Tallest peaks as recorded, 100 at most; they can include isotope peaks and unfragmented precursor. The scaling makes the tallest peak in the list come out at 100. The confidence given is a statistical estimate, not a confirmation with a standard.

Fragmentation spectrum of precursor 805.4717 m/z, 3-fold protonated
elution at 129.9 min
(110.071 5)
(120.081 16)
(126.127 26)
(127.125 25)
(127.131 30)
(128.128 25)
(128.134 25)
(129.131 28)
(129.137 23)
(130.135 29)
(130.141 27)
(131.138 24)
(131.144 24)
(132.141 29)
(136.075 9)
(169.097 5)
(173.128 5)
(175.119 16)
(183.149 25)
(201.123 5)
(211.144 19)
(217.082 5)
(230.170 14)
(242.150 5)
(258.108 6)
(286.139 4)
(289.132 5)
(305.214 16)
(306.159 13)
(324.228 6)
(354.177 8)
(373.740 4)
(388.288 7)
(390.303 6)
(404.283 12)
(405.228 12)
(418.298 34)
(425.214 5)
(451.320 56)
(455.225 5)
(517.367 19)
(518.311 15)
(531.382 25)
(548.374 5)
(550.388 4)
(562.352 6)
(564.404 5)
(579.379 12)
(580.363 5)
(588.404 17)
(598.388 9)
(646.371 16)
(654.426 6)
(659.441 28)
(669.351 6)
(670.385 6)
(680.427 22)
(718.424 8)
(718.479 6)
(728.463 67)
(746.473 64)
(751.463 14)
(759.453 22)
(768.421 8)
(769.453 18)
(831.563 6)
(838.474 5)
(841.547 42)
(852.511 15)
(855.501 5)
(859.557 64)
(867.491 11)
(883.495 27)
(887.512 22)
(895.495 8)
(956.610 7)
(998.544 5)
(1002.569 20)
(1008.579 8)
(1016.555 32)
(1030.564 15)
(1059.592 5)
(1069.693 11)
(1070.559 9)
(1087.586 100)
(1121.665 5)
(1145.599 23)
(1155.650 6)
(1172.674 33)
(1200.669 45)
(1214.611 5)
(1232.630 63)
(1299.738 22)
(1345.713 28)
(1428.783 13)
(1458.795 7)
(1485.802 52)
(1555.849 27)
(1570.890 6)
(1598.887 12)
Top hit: (+304.21)-LLGASLPLLSEEQLQLVMR
Confidence: almost certain
Calculated mass: 2413.3939 Da
Precursor mass error: -0.3 ppm
Matched intensity: 60%
Protein: Myb-binding protein 1A (Mybbp1a, Q7TPV4)
Taxon: Mus musculus
Precursor neutral mass: 2413.393 Da
Ions assigned: 175.119: y1; 306.159: y2; 405.228: y3; 518.311: y4; 646.371: y5; 759.453: y6; 887.512: y7; 1016.555: y8; 1145.599: y9; 1232.630: y10; 1345.713: y11; 1458.795: y12; 1555.849: y13; 418.298: b1; 531.382: b2; 588.404: b3; 659.441: b4; 746.473: b5; 859.557: b6; 956.610: b7; 1069.693: b8; 289.132: y2-NH3; 998.544: y8-H2O; 1214.611: y10-H2O; 728.463: b5-H2O; 841.547: b6-H2O; 390.303: a1; 718.479: a5; 831.563: a6; 173.128: int(SL-CO); 183.149: int(LP-CO); 201.123: int(SL); 211.144: int(LP); 217.082: int(SE); 242.150: int(QL); 258.108: int(EQ); 324.228: int(LPL); 305.214: tag ion; 126.127: reporter ion; 127.125: reporter ion; 127.131: reporter ion; 128.128: reporter ion; 128.134: reporter ion; 129.131: reporter ion; 129.137: reporter ion; 130.135: reporter ion; 130.141: reporter ion; 131.138: reporter ion; 131.144: reporter ion; 132.141: reporter ion

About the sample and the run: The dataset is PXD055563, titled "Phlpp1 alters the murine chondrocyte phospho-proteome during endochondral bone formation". Sample from Mus musculus. Recorded for this sample: material: chondrocytes; extract: total protein (unenriched); fraction: 07. The peptides result from digestion with trypsin. The instrument in this experiment was Orbitrap Fusion Lumos.